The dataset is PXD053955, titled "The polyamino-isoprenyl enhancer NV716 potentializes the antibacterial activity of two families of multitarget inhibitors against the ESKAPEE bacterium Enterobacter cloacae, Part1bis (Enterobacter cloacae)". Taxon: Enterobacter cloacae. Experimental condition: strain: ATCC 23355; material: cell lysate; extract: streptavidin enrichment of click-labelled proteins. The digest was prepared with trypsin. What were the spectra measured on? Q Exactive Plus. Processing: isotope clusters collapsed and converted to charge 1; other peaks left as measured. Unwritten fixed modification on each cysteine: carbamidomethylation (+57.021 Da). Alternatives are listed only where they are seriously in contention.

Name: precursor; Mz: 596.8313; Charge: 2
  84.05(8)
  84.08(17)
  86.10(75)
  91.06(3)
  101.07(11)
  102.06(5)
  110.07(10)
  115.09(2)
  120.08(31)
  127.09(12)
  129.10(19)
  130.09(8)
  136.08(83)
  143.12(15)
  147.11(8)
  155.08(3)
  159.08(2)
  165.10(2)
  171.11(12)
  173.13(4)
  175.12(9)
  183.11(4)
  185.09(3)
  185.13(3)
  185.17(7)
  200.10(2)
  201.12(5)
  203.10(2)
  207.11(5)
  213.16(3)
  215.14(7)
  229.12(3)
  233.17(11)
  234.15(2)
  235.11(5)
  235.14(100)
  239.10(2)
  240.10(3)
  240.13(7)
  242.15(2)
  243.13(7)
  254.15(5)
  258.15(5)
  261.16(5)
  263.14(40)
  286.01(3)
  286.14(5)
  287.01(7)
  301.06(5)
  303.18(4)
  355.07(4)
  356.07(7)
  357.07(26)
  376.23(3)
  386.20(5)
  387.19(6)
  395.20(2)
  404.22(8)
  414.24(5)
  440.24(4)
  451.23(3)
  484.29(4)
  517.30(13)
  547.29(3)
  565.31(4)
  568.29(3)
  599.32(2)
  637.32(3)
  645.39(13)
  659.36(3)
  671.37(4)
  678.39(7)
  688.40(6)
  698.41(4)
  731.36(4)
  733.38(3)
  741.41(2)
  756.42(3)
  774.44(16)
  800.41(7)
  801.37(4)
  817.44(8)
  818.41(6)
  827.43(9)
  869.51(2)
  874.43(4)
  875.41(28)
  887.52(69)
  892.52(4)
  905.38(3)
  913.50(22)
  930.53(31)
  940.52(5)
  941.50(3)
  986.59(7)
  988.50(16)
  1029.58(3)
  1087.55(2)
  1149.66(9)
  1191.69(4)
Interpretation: YVLEK(+43.01)LQEK, probability 0.90
PTMs: carbamylation on K5; Precursor error: -1.6 ppm; Share of listed intensity explained: 51%; Bond coverage: 6 of 8; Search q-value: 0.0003; Observed mass: 1191.648 Da; Stretches of unproven order: Y1-V2, Q7-E8
What each peak is:
m/z 84.05: immonium E-H2O
m/z 84.08: immonium K-NH3
m/z 86.10: immonium L/I
m/z 101.07: immonium Q
m/z 102.06: immonium E
m/z 129.10: y1-H2O
m/z 130.09: y1-NH3
m/z 136.08: immonium Y
m/z 147.11: y1
m/z 185.17: internal VL-CO
m/z 213.16: internal VL
m/z 215.14: internal LE-CO
m/z 235.14: a2
m/z 242.15: internal LQ
m/z 243.13: internal LE
m/z 258.15: y2-H2O
m/z 263.14: b2
m/z 376.23: b3
m/z 386.20: y3-H2O
m/z 387.19: y3-NH3
m/z 404.22: y3
m/z 414.24: internal LEK(+43.01)
m/z 517.30: y4
m/z 671.37: y5-NH3
m/z 688.40: y5
m/z 800.41: y6-NH3
m/z 817.44: y6
m/z 913.50: y7-NH3
m/z 930.53: y7